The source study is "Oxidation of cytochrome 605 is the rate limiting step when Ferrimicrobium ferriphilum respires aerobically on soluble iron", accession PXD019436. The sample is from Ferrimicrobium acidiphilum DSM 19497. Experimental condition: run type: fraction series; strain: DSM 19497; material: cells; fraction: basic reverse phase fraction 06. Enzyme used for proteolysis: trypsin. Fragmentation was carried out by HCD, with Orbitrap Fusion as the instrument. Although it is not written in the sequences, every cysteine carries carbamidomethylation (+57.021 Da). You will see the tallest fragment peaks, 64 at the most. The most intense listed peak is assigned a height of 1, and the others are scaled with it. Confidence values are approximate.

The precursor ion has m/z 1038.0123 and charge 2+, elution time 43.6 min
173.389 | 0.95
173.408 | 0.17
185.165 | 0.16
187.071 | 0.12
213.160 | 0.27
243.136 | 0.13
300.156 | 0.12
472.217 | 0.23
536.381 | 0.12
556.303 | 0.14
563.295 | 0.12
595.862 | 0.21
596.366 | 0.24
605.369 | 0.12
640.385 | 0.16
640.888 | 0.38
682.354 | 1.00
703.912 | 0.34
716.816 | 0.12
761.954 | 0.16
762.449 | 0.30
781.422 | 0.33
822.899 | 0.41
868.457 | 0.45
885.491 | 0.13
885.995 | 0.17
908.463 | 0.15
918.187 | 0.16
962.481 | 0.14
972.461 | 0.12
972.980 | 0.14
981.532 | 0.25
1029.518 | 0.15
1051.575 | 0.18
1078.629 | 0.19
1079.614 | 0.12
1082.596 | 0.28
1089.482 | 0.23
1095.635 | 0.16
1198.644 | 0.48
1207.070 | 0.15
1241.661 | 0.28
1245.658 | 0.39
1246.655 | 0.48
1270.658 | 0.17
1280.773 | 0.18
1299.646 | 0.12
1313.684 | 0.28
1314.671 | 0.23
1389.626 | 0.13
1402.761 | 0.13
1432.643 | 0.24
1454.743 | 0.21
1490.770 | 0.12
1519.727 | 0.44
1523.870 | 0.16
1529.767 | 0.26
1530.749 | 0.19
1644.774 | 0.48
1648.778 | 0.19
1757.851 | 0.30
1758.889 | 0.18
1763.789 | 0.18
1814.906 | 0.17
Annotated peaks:
1519.73,y13
1648.78,y14 +E
1763.79,y15 +D
213.16,b2 +LV
556.30,b5 +VDE
1051.58,b9
1198.64,b10 +F
1313.68,b11 +D
1529.77,b13 +SE
1644.77,b14 +D
822.90,b14++
1757.85,b15 +L
1814.91,b16 +G
972.46,b17++ +E
243.14,y2-H2O
300.16,y3-H2O
185.17,a2
1029.52,prec-NH3++
Suggested sequence: LVVDEPERLFDSEDLGEL
Confidence in the match: 0.99
Also possible: none
Mods: none; Elemental formula: C91H143N21O34; Calculated mass: 2074.0106 Da; Precursor error: -0.3 ppm; Explained intensity: 29%; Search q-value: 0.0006; Source protein: NAD-specific glutamate dehydrogenase (gdhB, A0A0D8FYP6); Position in protein: 1387-1404; Organism: Ferrimicrobium acidiphilum; Peptide ends: one end was not made by the enzyme